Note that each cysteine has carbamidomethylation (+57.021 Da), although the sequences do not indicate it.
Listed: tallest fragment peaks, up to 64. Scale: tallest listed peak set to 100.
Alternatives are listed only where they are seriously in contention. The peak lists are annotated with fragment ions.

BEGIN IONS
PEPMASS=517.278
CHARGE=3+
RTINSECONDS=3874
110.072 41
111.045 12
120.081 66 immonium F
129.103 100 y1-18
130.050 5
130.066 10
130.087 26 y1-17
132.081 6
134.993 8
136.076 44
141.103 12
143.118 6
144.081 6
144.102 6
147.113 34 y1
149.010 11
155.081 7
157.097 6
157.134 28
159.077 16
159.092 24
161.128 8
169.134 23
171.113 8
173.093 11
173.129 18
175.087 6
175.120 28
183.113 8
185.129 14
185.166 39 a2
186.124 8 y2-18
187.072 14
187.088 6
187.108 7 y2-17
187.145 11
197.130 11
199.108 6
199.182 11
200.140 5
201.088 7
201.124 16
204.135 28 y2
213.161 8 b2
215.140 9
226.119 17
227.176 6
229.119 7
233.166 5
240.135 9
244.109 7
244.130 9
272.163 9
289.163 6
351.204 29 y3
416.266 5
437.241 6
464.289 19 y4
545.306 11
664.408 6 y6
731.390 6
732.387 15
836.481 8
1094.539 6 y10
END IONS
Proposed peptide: IVDKDEADSILFGK
Estimated confidence: 50%
Next best: LVDKDEADSILFGK [50%]
Leucine and isoleucine cannot be told apart here.

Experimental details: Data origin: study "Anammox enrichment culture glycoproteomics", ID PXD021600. The study covers Candidatus Kuenenia stuttgartensis and Candidatus Brocadia sapporoensis. Sample conditions: material: enrichment culture biomass. The digesting enzyme was trypsin. The measurements used Q Exactive as the mass spectrometer and HCD for fragmentation.